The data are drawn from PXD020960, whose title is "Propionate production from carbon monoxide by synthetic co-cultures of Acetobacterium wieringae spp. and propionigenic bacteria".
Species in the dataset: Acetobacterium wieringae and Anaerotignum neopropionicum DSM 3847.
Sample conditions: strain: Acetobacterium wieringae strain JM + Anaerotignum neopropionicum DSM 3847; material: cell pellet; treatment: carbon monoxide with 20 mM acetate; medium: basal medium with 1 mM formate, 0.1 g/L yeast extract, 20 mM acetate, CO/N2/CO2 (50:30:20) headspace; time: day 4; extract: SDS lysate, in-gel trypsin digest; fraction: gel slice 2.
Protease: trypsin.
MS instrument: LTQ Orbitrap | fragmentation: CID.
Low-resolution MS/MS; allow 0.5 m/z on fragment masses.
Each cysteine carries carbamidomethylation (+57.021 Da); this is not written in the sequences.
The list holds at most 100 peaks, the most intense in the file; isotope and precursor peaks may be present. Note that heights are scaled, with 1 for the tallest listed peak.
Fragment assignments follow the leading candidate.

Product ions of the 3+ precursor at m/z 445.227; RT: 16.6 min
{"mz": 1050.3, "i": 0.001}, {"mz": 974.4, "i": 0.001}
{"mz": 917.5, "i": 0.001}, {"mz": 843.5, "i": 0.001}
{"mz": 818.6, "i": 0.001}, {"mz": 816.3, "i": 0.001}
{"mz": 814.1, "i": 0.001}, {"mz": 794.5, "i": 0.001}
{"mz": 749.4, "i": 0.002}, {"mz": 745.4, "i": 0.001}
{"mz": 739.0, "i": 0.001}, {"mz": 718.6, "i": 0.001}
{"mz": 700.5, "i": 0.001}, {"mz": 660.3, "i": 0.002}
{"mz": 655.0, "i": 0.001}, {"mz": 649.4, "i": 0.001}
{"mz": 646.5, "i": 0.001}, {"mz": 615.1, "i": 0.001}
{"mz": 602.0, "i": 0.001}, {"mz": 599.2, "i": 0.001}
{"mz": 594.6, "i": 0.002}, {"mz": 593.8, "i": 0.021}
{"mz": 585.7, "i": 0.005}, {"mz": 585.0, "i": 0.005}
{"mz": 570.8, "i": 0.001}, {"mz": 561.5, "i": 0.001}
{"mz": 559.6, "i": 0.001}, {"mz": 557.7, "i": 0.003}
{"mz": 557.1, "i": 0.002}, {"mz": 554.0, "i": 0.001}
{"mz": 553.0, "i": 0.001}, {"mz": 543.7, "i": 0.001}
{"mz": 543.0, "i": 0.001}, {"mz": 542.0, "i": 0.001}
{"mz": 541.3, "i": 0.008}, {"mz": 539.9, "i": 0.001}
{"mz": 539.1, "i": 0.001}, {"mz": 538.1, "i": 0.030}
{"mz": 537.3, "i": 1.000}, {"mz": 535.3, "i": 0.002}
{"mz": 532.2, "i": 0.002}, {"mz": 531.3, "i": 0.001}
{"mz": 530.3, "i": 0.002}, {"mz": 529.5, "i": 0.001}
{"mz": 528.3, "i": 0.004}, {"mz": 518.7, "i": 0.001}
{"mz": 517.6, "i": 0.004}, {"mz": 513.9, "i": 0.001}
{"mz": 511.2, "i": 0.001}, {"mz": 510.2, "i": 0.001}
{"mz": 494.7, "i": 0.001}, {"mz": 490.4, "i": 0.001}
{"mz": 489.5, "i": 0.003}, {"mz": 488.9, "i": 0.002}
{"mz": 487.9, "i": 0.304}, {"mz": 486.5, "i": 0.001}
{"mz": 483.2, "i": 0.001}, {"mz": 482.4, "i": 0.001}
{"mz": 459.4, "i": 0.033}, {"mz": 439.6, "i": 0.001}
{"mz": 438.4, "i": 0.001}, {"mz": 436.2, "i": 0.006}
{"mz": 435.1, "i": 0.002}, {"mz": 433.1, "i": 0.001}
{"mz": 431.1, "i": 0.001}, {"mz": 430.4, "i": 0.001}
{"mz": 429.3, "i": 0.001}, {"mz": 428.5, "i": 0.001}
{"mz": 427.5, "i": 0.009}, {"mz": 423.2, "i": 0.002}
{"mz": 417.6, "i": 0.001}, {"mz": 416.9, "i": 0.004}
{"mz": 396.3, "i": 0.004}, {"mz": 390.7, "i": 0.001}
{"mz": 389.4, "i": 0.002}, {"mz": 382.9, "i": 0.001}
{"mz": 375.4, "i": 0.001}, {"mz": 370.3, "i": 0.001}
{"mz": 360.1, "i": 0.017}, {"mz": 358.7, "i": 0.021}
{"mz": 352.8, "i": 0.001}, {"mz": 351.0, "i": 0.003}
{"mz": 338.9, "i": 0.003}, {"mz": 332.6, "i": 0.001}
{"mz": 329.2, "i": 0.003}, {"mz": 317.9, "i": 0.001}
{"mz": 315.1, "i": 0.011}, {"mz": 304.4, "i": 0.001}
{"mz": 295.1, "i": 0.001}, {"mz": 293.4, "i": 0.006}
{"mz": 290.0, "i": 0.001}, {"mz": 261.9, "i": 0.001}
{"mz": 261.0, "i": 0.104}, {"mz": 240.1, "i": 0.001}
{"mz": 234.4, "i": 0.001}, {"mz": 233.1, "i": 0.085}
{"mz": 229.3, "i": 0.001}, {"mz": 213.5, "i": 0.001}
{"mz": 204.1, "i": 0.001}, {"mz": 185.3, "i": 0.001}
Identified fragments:
a2+	233.1
b2+	261.0
y11+++	358.7
y9++	459.4
y10++	487.9
y11++	537.3
y12++	593.8
Putative peptide: FLVGGCDGAKPGR
Est. probability: 90%
Calculated mass: 1332.6609 Da
Share of listed intensity explained: 89%
Precursor neutral mass: 1332.659 Da
Termini: one end was not made by the enzyme
Residues whose order the peaks leave open: G5-R13